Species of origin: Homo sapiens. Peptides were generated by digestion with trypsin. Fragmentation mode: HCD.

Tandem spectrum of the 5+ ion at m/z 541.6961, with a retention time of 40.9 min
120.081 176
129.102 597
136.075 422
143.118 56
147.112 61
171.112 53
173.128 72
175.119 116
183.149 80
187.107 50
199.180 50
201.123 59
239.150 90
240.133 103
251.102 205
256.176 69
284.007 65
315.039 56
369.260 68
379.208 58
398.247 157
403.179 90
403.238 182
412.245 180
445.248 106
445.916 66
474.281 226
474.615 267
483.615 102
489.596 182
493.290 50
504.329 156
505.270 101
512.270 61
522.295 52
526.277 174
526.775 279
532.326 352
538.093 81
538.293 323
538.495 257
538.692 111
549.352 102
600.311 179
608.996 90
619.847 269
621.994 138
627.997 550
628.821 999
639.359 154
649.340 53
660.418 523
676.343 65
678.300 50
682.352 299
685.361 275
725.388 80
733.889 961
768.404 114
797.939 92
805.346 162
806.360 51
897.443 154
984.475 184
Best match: VRLYKYGTEKPLGFYIRDGSSVR [0.99]
Modified residues: none | Calculated monoisotopic mass: 2703.4497 Da | Precursor error: -2.0 ppm | Intensity explained: 67% | Cleavages seen: 15 of 22 | Measured neutral mass: 2703.444 Da | Order not fixed by the main ion series: V1-R2, T8-E9, I16-D18, G19-V22
Fragment matches: b2-NH3²⁺ 120.081; immonium Y 136.075; int. LG-CO 143.118; int. LG 171.112; y1 175.119; int. SV 187.107; b2-NH3 239.150; b2 256.176; b3 369.260; b6-H2O²⁺ 403.238; b6²⁺ 412.245; y8²⁺ 445.248; b11³⁺ 445.916; b12³⁺ 483.615; y13³⁺ 489.596; a4 504.329; y5 505.270; y9²⁺ 526.775; b4 532.326; precursor-H2O⁵⁺ 538.093; precursor-NH3⁵⁺ 538.293; precursor-NH3⁵⁺ M+1 538.495; precursor-NH3⁵⁺ M+2 538.692; y10²⁺ 600.311; y16³⁺ 608.996; b10²⁺ 619.847; y17³⁺ 627.997; y11²⁺ 628.821; b5 660.418; y18³⁺ 682.352; y12²⁺ 685.361; y13²⁺ 733.889; y14²⁺ 797.939